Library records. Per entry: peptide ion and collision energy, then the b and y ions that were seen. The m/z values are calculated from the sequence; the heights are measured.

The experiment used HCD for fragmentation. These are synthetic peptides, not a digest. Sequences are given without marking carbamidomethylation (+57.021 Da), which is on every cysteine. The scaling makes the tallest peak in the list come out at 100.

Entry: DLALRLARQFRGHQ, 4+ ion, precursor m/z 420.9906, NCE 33
147.076 -> 3 (y1+) | 229.118 -> 4 (b2+)
284.135 -> 1 (y2+) | 300.155 -> 1 (b3+)
341.157 -> 1 (y3+) | 413.239 -> 1 (b4+)
423.574 -> 1 (y10+++) | 447.602 -> 2 (b11+++)
461.269 -> 9 (y11+++) | 466.609 -> 2 (b12+++)
484.948 -> 100 (y12+++) | 500.265 -> 1 (y8++)
512.295 -> 24 (b13+++) | 519.314 -> 1 (b9++)
522.643 -> 16 (y13+++) | 556.807 -> 2 (y9++)
691.400 -> 1 (y11++) | 699.410 -> 3 (b12++)
772.385 -> 1 (y6+)

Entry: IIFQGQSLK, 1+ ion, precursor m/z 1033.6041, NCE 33
147.113 -> 12 (y1+) | 227.175 -> 46 (b2+)
260.197 -> 8 (y2+) | 347.229 -> 37 (y3+)
374.244 -> 17 (b3+) | 475.287 -> 22 (y4+)
502.302 -> 14 (b4+) | 532.309 -> 100 (y5+)
559.324 -> 17 (b5+) | 660.367 -> 33 (y6+)
687.382 -> 12 (b6+) | 774.414 -> 17 (b7+)
807.436 -> 94 (y7+) | 887.499 -> 6 (b8+)
920.520 -> 14 (y8+)

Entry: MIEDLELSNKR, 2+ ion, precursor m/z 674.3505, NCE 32
175.119 -> 15 (y1+) | 245.132 -> 37 (b2+)
303.214 -> 4 (y2+) | 373.711 -> 2 (y6++)
374.174 -> 7 (b3+) | 417.257 -> 5 (y3+)
430.253 -> 8 (y7++) | 487.767 -> 6 (y8++)
489.201 -> 19 (b4+) | 504.289 -> 27 (y4+)
552.288 -> 32 (y9++) | 602.285 -> 3 (b5+)
608.830 -> 16 (y10++) | 617.373 -> 36 (y5+)
731.328 -> 2 (b6+) | 746.416 -> 47 (y6+)
859.500 -> 35 (y7+) | 974.527 -> 44 (y8+)
1103.569 -> 100 (y9+) | 1216.653 -> 9 (y10+)

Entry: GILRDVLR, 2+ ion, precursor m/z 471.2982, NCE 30
171.113 -> 22 (b2+) | 175.119 -> 100 (y1+)
284.197 -> 3 (b3+) | 288.203 -> 6 (y2+)
329.703 -> 4 (y5++) | 386.245 -> 9 (y6++)
387.271 -> 75 (y3+) | 440.298 -> 11 (b4+)
502.298 -> 29 (y4+) | 555.325 -> 79 (b5+)
654.393 -> 35 (b6+) | 767.477 -> 76 (b7+)

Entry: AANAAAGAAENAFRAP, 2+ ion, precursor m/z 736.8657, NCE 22
116.071 -> 14 (y1+) | 143.081 -> 2 (b2+)
187.108 -> 35 (y2+) | 257.124 -> 22 (b3+)
328.162 -> 43 (b4+) | 343.209 -> 35 (y3+)
399.199 -> 57 (b5+) | 470.236 -> 50 (b6+)
490.277 -> 27 (y4+) | 527.257 -> 15 (b7+)
537.770 -> 2 (y11++) | 561.314 -> 10 (y5+)
573.289 -> 5 (y12++) | 598.294 -> 28 (b8+)
608.807 -> 6 (y13++) | 643.815 -> 98 (b14++)
665.829 -> 8 (y14++) | 669.331 -> 19 (b9+)
675.357 -> 19 (y6+) | 679.334 -> 100 (b15++)
798.374 -> 11 (b10+) | 804.400 -> 30 (y7+)
875.437 -> 50 (y8+) | 912.417 -> 5 (b11+)
946.474 -> 22 (y9+) | 983.454 -> 17 (b12+)
1003.496 -> 99 (y10+) | 1074.533 -> 75 (y11+)
1130.522 -> 12 (b13+) | 1145.570 -> 31 (y12+)
1216.607 -> 5 (y13+) | 1286.624 -> 28 (b14+)
1357.661 -> 10 (b15+)

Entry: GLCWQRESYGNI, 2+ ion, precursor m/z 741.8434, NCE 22
132.102 -> 3 (y1+) | 171.113 -> 5 (b2+)
246.145 -> 34 (y2+) | 303.166 -> 44 (y3+)
331.143 -> 46 (b3+) | 466.230 -> 30 (y4+)
509.232 -> 1 (b8++) | 517.223 -> 7 (b4+)
553.262 -> 12 (y5+) | 576.775 -> 9 (y9++)
590.764 -> 11 (b9++) | 619.275 -> 13 (b10++)
645.281 -> 14 (b5+) | 656.791 -> 43 (y10++)
676.296 -> 100 (b11++) | 682.304 -> 8 (y6+)
713.333 -> 4 (y11++) | 801.382 -> 15 (b6+)
838.405 -> 26 (y7+) | 930.425 -> 23 (b7+)
966.464 -> 22 (y8+) | 1017.457 -> 42 (b8+)
1152.543 -> 37 (y9+) | 1180.520 -> 57 (b9+)
1237.542 -> 30 (b10+) | 1312.574 -> 7 (y10+)
1351.585 -> 7 (b11+)

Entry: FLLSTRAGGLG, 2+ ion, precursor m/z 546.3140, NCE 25
189.123 -> 3 (y2+) | 246.145 -> 1 (y3+)
261.160 -> 82 (b2+) | 303.166 -> 1 (y4+)
359.696 -> 1 (y8++) | 374.203 -> 1 (y5+)
374.244 -> 11 (b3+) | 416.238 -> 14 (y9++)
423.745 -> 1 (b8++) | 452.256 -> 3 (b9++)
461.276 -> 3 (b4+) | 472.780 -> 4 (y10++)
508.798 -> 4 (b10++) | 530.305 -> 4 (y6+)
562.324 -> 1 (b5+) | 631.352 -> 12 (y7+)
718.384 -> 58 (y8+) | 789.462 -> 2 (b7+)
831.468 -> 100 (y9+) | 846.483 -> 2 (b8+)
903.505 -> 7 (b9+) | 944.552 -> 5 (y10+)
1016.589 -> 1 (b10+)